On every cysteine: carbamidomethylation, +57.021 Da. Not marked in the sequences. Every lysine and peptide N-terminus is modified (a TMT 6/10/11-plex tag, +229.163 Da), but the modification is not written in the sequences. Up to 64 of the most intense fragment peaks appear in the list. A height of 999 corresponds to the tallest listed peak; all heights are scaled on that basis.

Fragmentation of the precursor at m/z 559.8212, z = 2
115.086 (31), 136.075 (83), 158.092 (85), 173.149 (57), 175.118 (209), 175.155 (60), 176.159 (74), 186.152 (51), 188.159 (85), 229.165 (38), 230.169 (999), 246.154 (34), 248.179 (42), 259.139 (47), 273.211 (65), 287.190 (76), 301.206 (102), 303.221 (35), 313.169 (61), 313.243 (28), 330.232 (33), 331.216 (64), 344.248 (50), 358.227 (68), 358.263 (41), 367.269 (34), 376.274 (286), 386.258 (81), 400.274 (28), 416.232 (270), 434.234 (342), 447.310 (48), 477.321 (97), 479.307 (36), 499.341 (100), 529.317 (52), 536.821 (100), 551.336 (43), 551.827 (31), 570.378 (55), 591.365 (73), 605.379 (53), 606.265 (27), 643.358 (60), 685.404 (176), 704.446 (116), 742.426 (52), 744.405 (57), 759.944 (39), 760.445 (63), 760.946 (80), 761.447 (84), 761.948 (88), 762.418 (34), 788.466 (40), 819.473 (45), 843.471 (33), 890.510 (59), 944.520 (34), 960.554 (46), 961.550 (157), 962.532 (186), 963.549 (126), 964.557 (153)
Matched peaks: y_1 +R (175.118) | y_4 +GTT (434.234) | b_1 +G (287.190) | b_2 +V (386.258) | b_3 +L (499.341) | b_4 +A (570.378) | b_5 +D (685.404) | b_6 +G (742.426) | b_7 +T (843.471) | b_8 +T (944.520) | y_1-NH3 (158.092) | y_2-NH3 (259.139) | a_2 (358.263) | intact tag (230.169)
Hits:
  GVLADGTTR (confidence 0.99)
Molecular formula: C44[13C]4H84N13[15N]O16
Error: -1.4 ppm
Bonds covered: 8 of 8
Neutral mass: 1117.628 Da
Order not fixed by the main ion series: none

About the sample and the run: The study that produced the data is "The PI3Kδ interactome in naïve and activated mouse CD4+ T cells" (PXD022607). Taxonomy: Mus musculus. Sample details: material: CD4+ T cell blasts; extract: streptavidin affinity purification; mixed: p110δ-AviTag vs control pull-down, unstimulated vs TCR-stimulated. Protein cleavage by trypsin. The instrument in this experiment was Q Exactive Plus; ions were fragmented by HCD.